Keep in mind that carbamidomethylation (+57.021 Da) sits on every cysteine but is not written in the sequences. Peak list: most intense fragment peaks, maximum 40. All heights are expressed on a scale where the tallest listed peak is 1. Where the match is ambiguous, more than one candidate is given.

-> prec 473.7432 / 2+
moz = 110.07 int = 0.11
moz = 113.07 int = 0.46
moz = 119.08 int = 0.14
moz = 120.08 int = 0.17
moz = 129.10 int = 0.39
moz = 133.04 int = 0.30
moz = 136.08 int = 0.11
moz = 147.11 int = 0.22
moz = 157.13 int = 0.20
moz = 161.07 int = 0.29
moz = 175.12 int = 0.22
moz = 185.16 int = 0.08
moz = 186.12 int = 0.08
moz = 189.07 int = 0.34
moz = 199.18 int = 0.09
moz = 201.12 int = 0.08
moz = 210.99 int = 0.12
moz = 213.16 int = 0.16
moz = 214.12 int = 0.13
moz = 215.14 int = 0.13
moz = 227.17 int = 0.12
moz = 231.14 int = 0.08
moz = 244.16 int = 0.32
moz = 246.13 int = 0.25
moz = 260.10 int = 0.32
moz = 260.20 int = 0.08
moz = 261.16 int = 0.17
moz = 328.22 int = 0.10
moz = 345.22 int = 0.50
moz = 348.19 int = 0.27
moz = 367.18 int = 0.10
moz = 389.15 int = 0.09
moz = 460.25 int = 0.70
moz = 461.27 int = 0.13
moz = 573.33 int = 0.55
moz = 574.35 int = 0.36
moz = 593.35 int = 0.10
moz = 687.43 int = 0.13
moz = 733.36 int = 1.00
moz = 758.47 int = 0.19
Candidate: GGVCIDLGR, probability 0.99
Modified residues: only the fixed ones
Matched intensity: 39%
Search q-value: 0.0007
Fragment matches:
moz = 110.07 int = 0.11 assignment = ?
moz = 113.07 int = 0.46 assignment = ?
moz = 119.08 int = 0.14 assignment = ?
moz = 120.08 int = 0.17 assignment = ?
moz = 129.10 int = 0.39 assignment = ?
moz = 133.04 int = 0.30 assignment = imm(C(cam))
moz = 136.08 int = 0.11 assignment = ?
moz = 147.11 int = 0.22 assignment = ?
moz = 157.13 int = 0.20 assignment = ?
moz = 161.07 int = 0.29 assignment = ?
moz = 175.12 int = 0.22 assignment = y1
moz = 185.16 int = 0.08 assignment = ?
moz = 186.12 int = 0.08 assignment = a3
moz = 189.07 int = 0.34 assignment = ?
moz = 199.18 int = 0.09 assignment = ?
moz = 201.12 int = 0.08 assignment = ?
moz = 210.99 int = 0.12 assignment = ?
moz = 213.16 int = 0.16 assignment = ?
moz = 214.12 int = 0.13 assignment = b3
moz = 215.14 int = 0.13 assignment = ?
moz = 227.17 int = 0.12 assignment = ?
moz = 231.14 int = 0.08 assignment = ?
moz = 244.16 int = 0.32 assignment = ?
moz = 246.13 int = 0.25 assignment = ?
moz = 260.10 int = 0.32 assignment = ?
moz = 260.20 int = 0.08 assignment = ?
moz = 261.16 int = 0.17 assignment = ?
moz = 328.22 int = 0.10 assignment = ?
moz = 345.22 int = 0.50 assignment = y3
moz = 348.19 int = 0.27 assignment = ?
moz = 367.18 int = 0.10 assignment = y6(2+)
moz = 389.15 int = 0.09 assignment = CID internal
moz = 460.25 int = 0.70 assignment = y4
moz = 461.27 int = 0.13 assignment = ?
moz = 573.33 int = 0.55 assignment = y5
moz = 574.35 int = 0.36 assignment = ?
moz = 593.35 int = 0.10 assignment = ?
moz = 687.43 int = 0.13 assignment = ?
moz = 733.36 int = 1.00 assignment = y6
moz = 758.47 int = 0.19 assignment = ?
Likely also present: GMAIIISNK (2+), giving y1 = 147.11, b2 = 189.07, b3 = 260.10, y2 = 261.16, y3 = 348.19, y4 = 461.27, y5 = 574.35, y6 = 687.43, y7 = 758.47

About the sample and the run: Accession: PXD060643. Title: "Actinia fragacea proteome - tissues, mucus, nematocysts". Organism(s): Actinia fragacea. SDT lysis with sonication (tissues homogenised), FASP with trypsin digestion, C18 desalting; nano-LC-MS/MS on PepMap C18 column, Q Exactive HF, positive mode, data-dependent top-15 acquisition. Experimental condition: extract: SDT buffer protein extract, trypsin digest. Digestion of the proteins employed trypsin. Instrument of acquisition: Q Exactive HF.